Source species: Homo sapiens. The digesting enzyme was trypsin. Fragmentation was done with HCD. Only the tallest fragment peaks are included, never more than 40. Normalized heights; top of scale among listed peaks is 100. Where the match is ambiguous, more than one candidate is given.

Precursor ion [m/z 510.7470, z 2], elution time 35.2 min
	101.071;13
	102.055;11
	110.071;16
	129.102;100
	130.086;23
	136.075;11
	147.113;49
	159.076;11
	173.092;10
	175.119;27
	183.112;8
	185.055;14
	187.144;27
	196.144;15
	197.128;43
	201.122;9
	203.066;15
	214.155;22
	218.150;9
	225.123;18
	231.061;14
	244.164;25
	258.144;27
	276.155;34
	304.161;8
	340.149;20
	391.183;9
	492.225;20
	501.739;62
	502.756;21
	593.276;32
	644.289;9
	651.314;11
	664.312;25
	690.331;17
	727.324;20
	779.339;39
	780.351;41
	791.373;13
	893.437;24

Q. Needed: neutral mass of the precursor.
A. Taking the proton mass 1.00728 off the m/z and then multiplying by 2 gives 1019.479 Da.

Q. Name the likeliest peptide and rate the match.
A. QLDATTDEK
Estimated probability: 99%

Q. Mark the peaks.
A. 147.113 -> y1, 276.155 -> y2, 391.183 -> y3, 492.225 -> y4, 593.276 -> y5, 664.312 -> y6, 779.339 -> y7, 129.102 -> y1-H2O, 130.086 -> y1-NH3, 258.144 -> y2-H2O, 225.123 -> b2-NH3, 340.149 -> b3-NH3, 727.324 -> b7-H2O, 101.071 -> a1, 214.155 -> a2, 501.739 -> parent-H2O 2+, 173.092 -> internal AT, 102.055 -> imm(E)

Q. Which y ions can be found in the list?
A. y1, y2, y3, y4, y5, y6 and y7.

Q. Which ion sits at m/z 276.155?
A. m/z 276.155 is labelled y2, which refers to the last 2 residues (EK), charge 1+.

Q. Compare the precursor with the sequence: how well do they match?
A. Against the calculated m/z of 510.7458, the error is +2.3 ppm.